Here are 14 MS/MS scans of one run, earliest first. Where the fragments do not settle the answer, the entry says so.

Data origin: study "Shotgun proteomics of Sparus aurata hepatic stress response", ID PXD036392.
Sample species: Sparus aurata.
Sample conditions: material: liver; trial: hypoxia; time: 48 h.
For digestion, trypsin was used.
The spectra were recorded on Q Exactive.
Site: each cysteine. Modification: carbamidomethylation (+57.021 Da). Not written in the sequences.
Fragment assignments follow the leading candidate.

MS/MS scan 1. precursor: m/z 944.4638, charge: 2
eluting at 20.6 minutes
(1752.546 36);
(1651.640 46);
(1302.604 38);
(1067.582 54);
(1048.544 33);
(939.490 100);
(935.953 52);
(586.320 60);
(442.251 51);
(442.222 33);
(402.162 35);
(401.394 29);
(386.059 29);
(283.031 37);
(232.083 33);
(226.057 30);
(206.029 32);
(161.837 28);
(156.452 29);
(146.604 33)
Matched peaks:
- internal-TGQD, 402.162
- y6, 586.320
- parent-NH3(2+), 935.953
- y10, 939.490
- y11, 1067.582
- b12, 1302.604
Possible sequences:
#1 QQTGQDYKPGQAPSSPAK [60%]
Observed mass: 1886.913 Da

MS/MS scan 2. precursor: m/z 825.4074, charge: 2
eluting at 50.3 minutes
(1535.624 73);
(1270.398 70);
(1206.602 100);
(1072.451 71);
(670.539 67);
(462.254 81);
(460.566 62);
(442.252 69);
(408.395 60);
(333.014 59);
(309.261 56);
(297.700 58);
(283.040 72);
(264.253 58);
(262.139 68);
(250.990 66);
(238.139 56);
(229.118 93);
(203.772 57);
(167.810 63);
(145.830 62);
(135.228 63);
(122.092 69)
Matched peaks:
- b2, 229.118
- y2, 262.139
- y4, 462.254
- y11, 1206.602
Possible sequences:
#1 IDQSGNM[+15.9949]VVVETVDK [90%]
Chemical formula: C68H116N18O27S
Explained intensity: 22%
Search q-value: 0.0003
Protein match: Amine oxidase (mao, A0A671TPY8)
Location: 289-303
Taxon: Sparus aurata
Observed mass: 1648.800 Da

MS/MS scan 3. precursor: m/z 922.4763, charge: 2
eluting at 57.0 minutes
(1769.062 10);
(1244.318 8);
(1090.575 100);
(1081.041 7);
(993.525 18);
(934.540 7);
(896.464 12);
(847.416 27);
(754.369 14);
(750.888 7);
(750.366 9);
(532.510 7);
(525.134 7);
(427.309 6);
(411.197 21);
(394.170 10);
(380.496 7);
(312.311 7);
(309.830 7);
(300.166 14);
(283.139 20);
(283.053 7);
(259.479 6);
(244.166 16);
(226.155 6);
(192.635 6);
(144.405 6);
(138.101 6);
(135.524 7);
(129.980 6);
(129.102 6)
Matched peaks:
- y1-H2O, 129.102
- y2-H2O, 226.155
- y2, 244.166
- internal-PGQ, 283.139
- internal-PGQQ, 411.197
- y14(2+), 750.888
- b7, 754.369
- y8, 896.464
- y9, 993.525
- y10, 1090.575
Possible sequences:
#1 LTEPGQQPPPPESEIPK [90%]
Chemical formula: C82H130N20O28
Explained intensity: 56%
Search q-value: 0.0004
Protein match: Lectin, mannose-binding, 1 (LMAN1, A0A671VGK8)
Location: 287-303
Taxon: Sparus aurata
Observed mass: 1842.938 Da

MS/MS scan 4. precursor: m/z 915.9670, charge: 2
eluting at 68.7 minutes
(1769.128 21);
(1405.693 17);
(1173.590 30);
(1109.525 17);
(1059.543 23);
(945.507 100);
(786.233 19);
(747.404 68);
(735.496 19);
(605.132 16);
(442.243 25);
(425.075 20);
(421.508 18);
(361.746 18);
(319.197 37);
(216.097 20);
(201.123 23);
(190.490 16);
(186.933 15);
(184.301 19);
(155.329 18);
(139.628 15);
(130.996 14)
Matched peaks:
- b2, 201.123
- internal-NT, 216.097
- y3, 319.197
- y7, 747.404
- y9, 945.507
- y10, 1059.543
- y11, 1173.590
Possible sequences:
#1 LSINTENNPTPMTVTAK [90%]
Chemical formula: C77H131N21O28S
Explained intensity: 51%
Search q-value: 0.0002
Protein match: Complement C3-like (LOC115582832, A0A671XQY0)
Location: 407-423
Taxon: Sparus aurata
Observed mass: 1829.919 Da

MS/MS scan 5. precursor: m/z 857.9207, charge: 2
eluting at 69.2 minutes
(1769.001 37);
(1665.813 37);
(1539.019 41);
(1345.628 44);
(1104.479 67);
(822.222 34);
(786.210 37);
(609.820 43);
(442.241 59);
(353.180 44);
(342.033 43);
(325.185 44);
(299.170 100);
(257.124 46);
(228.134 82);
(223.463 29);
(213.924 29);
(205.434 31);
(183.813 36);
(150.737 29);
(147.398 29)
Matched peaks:
- b2, 228.134
- internal-NAA, 257.124
- b3, 299.170
- b4-NH3, 353.180
- y9, 1104.479
- y11, 1345.628
Possible sequences:
#1 INAAIQDMPENEEIK [90%]
Chemical formula: C72H119N19O27S
Explained intensity: 41%
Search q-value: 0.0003
Protein match: CDK5 regulatory subunit associated protein 3 (CDK5RAP3, A0A671WQT3)
Location: 41-55
Taxon: Sparus aurata
Observed mass: 1713.827 Da

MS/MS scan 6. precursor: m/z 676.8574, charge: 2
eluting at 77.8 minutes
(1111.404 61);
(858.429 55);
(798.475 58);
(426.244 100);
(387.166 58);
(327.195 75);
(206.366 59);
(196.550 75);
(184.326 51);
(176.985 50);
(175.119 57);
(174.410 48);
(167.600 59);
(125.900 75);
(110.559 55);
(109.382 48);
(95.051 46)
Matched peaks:
- y1, 175.119
- y6(2+), 327.195
- b3, 387.166
- y4, 426.244
Possible sequences:
#1 [-17.0265]-QFQVVDARPPGR [90%]
Chemical formula: C60H93N19O17
Explained intensity: 28%
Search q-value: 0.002
Protein match: Sulfurtransferase (LOC115586021, A0A671WCE7)
Location: 172-183
Taxon: Sparus aurata
Observed mass: 1351.700 Da

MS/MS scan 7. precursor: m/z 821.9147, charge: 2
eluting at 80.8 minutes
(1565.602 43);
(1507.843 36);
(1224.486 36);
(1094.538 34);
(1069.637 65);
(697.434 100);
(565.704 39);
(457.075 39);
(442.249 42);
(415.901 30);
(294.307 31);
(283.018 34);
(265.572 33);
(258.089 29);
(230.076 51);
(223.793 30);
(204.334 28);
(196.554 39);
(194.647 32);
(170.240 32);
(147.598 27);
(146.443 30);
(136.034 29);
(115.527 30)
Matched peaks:
- b2, 230.076
- y7, 697.434
- y11, 1069.637
Possible sequences:
#1 NDSPCGTTIGPILAAR [60%]
Observed mass: 1641.815 Da

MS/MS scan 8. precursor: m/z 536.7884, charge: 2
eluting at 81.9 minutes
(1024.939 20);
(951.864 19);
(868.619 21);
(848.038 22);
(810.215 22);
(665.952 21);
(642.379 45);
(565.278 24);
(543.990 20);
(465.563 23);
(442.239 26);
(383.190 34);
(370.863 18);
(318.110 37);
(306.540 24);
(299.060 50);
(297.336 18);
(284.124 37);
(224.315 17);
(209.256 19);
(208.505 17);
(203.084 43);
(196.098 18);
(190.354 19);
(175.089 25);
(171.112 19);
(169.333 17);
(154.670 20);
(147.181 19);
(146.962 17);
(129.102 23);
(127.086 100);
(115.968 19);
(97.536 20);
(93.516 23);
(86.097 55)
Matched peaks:
- imm. L/I, 86.097
- y1-H2O, 129.102
- a2, 175.089
- b2, 203.084
- internal-PAD, 284.124
- b3, 318.110
- internal-PADV, 383.190
- y6, 642.379
Possible sequences:
#1 AMDLPADVIK [90%]
Chemical formula: C47H81N11O15S
Explained intensity: 31%
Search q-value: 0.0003
Protein match: Fatty acid binding protein 10a, liver basic (fabp10a, A0A671W918)
Location: 21-30
Taxon: Sparus aurata
Observed mass: 1071.562 Da

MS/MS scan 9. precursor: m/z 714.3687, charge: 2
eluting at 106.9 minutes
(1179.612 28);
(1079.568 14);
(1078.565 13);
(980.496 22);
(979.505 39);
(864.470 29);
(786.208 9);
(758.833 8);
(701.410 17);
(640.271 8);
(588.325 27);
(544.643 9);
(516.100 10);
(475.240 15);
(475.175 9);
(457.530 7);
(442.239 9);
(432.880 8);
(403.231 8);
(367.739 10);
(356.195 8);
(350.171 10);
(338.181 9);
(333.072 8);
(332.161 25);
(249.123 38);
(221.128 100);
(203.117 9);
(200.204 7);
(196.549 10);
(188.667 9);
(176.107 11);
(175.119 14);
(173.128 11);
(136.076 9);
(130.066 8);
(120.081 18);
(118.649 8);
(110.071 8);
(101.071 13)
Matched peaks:
- imm. H, 110.071
- imm. F, 120.081
- imm. Y, 136.076
- y1, 175.119
- a2, 221.128
- b2, 249.123
- b3-H2O, 332.161
- y2, 338.181
- b3, 350.171
- y3, 475.240
- y4, 588.325
- y5, 701.410
- y6, 864.470
- y7, 979.505
- y8, 1078.565
- y8+i, 1079.568
- y9, 1179.612
Possible sequences:
#1 TFTVDYLLHYR [99%]
Chemical formula: C68H98N16O18
Explained intensity: 65%
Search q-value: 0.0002
Protein match: Ependymin-2-like (LOC115590600, A0A671U283)
Location: 73-83
Taxon: Sparus aurata
Observed mass: 1426.723 Da

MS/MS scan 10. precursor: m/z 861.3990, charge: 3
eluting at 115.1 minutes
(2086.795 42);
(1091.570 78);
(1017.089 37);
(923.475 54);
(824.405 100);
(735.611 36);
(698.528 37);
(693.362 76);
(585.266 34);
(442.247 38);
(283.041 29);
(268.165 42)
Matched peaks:
- internal-PAV, 268.165
- y6, 693.362
- y7, 824.405
- y8, 923.475
- y10, 1091.570
Possible sequences:
#1 LENGPTNVGDEYSDPAVMNYLGAR [60%]
Observed mass: 2581.175 Da

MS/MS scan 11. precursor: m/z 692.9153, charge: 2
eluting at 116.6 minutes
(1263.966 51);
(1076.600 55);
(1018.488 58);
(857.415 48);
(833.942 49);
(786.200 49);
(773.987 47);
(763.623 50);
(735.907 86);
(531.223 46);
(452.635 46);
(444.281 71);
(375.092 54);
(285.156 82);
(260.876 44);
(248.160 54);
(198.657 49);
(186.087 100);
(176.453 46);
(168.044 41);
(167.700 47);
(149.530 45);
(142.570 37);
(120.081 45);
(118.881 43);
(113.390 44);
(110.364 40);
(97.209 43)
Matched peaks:
- b2, 186.087
- y2, 248.160
- b3, 285.156
- y4, 444.281
Possible sequences:
#1 GQVMISLIVPVTK [90%]
Chemical formula: C63H113N15O17S
Explained intensity: 21%
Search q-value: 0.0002
Observed mass: 1383.816 Da

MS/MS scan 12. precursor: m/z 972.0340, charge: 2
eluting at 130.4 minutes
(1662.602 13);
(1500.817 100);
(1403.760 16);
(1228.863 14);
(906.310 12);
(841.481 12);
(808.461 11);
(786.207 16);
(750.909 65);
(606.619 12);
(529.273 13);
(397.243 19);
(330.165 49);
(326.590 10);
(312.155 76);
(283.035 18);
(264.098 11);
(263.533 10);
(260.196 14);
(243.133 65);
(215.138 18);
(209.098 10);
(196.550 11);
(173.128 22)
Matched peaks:
- a2, 215.138
- b2, 243.133
- y2, 260.196
- b3-H2O, 312.155
- b3, 330.165
- internal-PGFNI, 529.273
- y14(2+), 750.909
- y8-NH3, 841.481
- y13, 1403.760
- y14, 1500.817
Possible sequences:
#1 LESIPGFNINQSAAQILK [90%]
Chemical formula: C87H143N23O27
Explained intensity: 69%
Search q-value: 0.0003
Protein match: Thymidine phosphorylase (TYMP, A0A671W9R7)
Location: 182-199
Taxon: Sparus aurata
Observed mass: 1942.053 Da

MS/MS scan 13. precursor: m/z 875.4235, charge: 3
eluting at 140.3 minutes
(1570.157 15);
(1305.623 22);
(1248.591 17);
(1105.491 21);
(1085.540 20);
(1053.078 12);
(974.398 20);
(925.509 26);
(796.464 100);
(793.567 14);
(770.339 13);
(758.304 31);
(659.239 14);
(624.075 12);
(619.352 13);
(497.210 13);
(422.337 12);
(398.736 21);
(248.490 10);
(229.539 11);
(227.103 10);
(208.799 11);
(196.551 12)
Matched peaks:
- internal-EP, 227.103
- y8(2+), 398.736
- b6, 659.239
- b7, 758.304
- y8, 796.464
- y9, 925.509
- b9-H2O, 974.398
- y10, 1085.540
- b10, 1105.491
- y11, 1248.591
- y12, 1305.623
Possible sequences:
#1 HGGEDYVFSLLTGYCEPPAGVTVR [90%]
Chemical formula: C117H174N30O37S
Explained intensity: 67%
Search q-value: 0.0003
Protein match: Cytochrome c1, heme protein, mitochondrial (Cyc1, A0A0F6MX22)
Location: 187-210
Taxon: Sparus aurata
Observed mass: 2623.249 Da

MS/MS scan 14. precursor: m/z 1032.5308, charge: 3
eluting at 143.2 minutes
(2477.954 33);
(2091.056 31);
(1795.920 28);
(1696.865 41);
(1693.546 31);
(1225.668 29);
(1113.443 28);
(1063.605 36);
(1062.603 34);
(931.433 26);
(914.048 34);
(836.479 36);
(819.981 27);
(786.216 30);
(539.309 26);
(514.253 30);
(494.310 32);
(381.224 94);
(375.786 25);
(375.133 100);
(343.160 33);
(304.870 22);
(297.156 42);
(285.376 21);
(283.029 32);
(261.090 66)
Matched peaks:
- b2, 261.090
- internal-ENV, 343.160
- b3, 375.133
- y3, 381.224
- y4, 494.310
- y10, 1062.603
- y10+i, 1063.605
- y11, 1225.668
- y15, 1696.865
- y16, 1795.920
Possible sequences:
#1 MENVTVLGEDVIVNDELYLNGANVLPHK [90%]
Chemical formula: C136H219N35O45S
Explained intensity: 51%
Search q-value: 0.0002
Protein match: mannose-1-phosphate guanylyltransferase (GMPPB, A0A671XWE4)
Location: 325-352
Taxon: Sparus aurata
Observed mass: 3094.571 Da